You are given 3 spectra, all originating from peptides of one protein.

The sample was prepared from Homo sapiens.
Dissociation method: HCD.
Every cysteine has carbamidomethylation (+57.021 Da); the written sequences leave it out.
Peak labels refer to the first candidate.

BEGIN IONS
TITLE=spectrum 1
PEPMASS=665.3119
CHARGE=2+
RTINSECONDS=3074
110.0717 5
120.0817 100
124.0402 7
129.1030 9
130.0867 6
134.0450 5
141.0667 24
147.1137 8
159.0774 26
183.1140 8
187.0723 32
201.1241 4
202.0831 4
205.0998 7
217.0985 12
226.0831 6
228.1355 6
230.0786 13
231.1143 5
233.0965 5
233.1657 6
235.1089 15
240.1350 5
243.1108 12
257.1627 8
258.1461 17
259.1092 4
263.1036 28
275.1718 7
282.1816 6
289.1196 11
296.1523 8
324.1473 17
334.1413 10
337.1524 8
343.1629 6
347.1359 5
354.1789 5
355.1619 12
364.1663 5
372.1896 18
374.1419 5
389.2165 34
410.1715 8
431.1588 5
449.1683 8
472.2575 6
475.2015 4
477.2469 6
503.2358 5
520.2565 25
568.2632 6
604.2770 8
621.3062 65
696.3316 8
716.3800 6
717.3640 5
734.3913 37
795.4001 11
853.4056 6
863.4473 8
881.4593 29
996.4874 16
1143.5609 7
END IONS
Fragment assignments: 120.0817 immonium F | 129.1030 y1-H2O | 130.0867 y1-NH3 | 147.1137 y1 | 159.0774 a2 | 187.0723 b2 | 205.0998 internal TM-CO | 233.0965 internal TM | 235.1089 internal FD-CO | 243.1108 internal NQ | 257.1627 y2-H2O | 258.1461 y2-NH3 | 263.1036 internal FD | 275.1718 y2 | 334.1413 b3 | 372.1896 y3-NH3 | 389.2165 y3 | 410.1715 internal FDF | 431.1588 b4-H2O | 449.1683 b4 | 475.2015 internal TMNQ | 503.2358 y4-NH3 | 520.2565 y4 | 604.2770 y5-NH3 | 621.3062 y5 | 716.3800 y6-H2O | 717.3640 y6-NH3 | 734.3913 y6 | 863.4473 y7-H2O | 881.4593 y7 | 996.4874 y8 | 1143.5609 y9
Shortlist:
1) GEFDFLTMNQK (0.99)

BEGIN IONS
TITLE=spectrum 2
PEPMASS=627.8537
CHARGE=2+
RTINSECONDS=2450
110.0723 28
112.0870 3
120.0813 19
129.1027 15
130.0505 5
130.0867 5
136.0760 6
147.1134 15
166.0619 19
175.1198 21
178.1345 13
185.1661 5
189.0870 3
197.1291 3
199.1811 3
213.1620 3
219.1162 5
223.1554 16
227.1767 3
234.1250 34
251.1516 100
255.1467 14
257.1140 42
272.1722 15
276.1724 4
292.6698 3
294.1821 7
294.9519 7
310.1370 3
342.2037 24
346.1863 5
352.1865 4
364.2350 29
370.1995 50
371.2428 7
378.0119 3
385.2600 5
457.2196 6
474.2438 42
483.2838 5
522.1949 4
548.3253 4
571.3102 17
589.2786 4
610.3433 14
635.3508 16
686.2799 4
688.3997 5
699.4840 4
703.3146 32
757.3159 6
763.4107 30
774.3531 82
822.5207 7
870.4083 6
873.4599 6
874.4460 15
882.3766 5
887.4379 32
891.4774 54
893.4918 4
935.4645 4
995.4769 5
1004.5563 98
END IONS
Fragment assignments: 110.0723 immonium H | 112.0870 immonium R-NH3 | 136.0760 immonium Y | 175.1198 y1 | 223.1554 a2 | 251.1516 b2 | 255.1467 y2-NH3 | 272.1722 y2 | 364.2350 b3 | 385.2600 y3 | 548.3253 y4 | 571.3102 y9^2+ | 635.3508 y5 | 763.4107 y6 | 873.4599 y7-H2O | 874.4460 y7-NH3 | 891.4774 y7 | 1004.5563 y8
Shortlist:
1) LHLQQSYLPR (0.99)

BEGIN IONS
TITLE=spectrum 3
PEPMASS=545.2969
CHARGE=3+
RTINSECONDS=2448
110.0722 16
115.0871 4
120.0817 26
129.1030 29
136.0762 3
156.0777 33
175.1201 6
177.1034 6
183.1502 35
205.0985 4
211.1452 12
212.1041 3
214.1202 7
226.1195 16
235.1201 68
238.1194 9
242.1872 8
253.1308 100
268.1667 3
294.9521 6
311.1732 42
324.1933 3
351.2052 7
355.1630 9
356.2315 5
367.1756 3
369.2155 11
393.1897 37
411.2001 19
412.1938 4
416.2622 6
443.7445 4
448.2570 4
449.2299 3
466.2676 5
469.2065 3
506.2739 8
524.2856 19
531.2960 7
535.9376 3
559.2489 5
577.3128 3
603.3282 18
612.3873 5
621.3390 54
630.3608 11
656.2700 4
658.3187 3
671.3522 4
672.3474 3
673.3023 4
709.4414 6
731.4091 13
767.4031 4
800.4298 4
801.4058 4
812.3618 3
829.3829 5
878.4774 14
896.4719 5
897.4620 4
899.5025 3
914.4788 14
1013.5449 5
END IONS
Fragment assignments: 110.0722 immonium H | 120.0817 immonium F | 156.0777 y1 | 177.1034 internal GF-CO | 183.1502 internal PL-CO | 205.0985 internal GF | 211.1452 internal PL | 212.1041 internal NP | 226.1195 internal PQ | 235.1201 y2-H2O | 242.1872 b2 | 253.1308 y2 | 268.1667 internal PLG | 311.1732 y6^2+ | 355.1630 internal PQE | 356.2315 b3 | 369.2155 internal PLGT | 393.1897 y4-H2O | 411.2001 y4 | 449.2299 b8-NH3^2+ | 466.2676 internal PLGTP | 469.2065 internal NPQE | 506.2739 y5-H2O | 524.2856 y5 | 603.3282 y6-H2O | 621.3390 y6 | 658.3187 internal PQEGFV | 767.4031 b7 | 896.4719 b8-H2O | 914.4788 b8 | 1013.5449 b9
Shortlist:
1) LKNPQEGFVPLGTPH (0.99)

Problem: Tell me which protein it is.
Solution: Stabilizer of axonemal microtubules 5 (SAXO5, Q8NA69).

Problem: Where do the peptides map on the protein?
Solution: LHLQQSYLPR (390-399), GEFDFLTMNQK (402-412), LKNPQEGFVPLGTPH (467-481).

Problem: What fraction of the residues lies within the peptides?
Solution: 36 of 505 residues (7%).